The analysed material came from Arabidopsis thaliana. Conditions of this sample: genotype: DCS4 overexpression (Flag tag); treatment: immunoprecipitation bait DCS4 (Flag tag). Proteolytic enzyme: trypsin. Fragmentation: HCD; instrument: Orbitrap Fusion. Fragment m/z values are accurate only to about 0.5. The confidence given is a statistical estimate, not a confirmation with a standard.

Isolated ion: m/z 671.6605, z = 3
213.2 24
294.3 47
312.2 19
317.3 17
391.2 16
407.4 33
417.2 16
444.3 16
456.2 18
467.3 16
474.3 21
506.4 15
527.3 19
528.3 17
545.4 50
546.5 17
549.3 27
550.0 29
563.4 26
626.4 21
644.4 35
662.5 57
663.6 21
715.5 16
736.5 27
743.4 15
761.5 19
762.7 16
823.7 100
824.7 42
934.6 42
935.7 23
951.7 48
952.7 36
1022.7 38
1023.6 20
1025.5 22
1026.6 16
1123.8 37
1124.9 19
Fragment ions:
  294.3 y2
  407.4 y3
  506.4 y4
  736.5 y6
  823.7 y7
  951.7 y8
  1022.7 y9
  1123.8 y10
  391.2 b4
  563.4 b6
  662.5 b7
  474.3 b5-H2O
  545.4 b6-H2O
  644.4 b7-H2O
  743.4 b8-H2O
  761.5 b8 or y14(2+)
  546.5 b6-H2O 13C
  663.6 b7 13C
  824.7 y7 13C
  952.7 y8 13C
  1023.6 y9 13C
  1124.9 y10 13C
Putative peptide: TSSDTAVVETAQSDDVIFK (firm, 99%)
Mods: none
Formula: C85H137N21O35
Calculated mass: 2011.9586 Da
Intensity explained: 66%
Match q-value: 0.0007
Precursor neutral mass: 2011.960 Da
Specificity: one end was not made by the enzyme
Stretches of unproven order: T1-D4, T5-A6, V8-E9, F18-K19